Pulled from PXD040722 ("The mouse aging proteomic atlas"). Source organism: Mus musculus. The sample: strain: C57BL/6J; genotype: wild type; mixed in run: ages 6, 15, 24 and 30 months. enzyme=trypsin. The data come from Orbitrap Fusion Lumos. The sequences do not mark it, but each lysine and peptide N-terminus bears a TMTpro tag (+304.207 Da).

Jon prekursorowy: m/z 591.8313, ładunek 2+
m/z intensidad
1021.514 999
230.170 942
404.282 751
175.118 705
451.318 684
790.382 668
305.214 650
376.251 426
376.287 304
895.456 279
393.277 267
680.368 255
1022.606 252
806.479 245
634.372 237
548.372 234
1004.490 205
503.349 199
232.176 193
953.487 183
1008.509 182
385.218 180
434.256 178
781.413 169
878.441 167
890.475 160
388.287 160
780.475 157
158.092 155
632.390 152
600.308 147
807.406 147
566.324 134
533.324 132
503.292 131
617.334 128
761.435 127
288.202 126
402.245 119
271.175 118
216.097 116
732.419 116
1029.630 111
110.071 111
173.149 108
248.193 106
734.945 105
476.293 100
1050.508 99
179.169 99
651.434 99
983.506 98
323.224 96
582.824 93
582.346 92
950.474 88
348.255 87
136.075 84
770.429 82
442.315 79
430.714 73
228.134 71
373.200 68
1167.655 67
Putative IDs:
1) AW[Trp->Kynurenin]NTNLR: probable, 90%
Modifications: oxidation to kynurenine on W2 | Error: +0.2 ppm | Matched intensity: 34% | Bonds covered: 6 of 6 | From protein: Ammonium transporter Rh type C (Rhcg, Q9QXP0) | Neutral mass: 1181.648 Da
Assigned peaks:
175.118 y1
790.382 y6-NH3
305.214 intact tag
376.251 b1
895.456 b5
680.368 b3
385.218 y3-NH3
781.413 b4
158.092 y1-NH3
600.308 y5-NH3
807.406 y6
566.324 b2
503.292 y4
617.334 y5
288.202 y2
402.245 y3
271.175 y2-NH3
582.824 parent-H2O²⁺
348.255 a1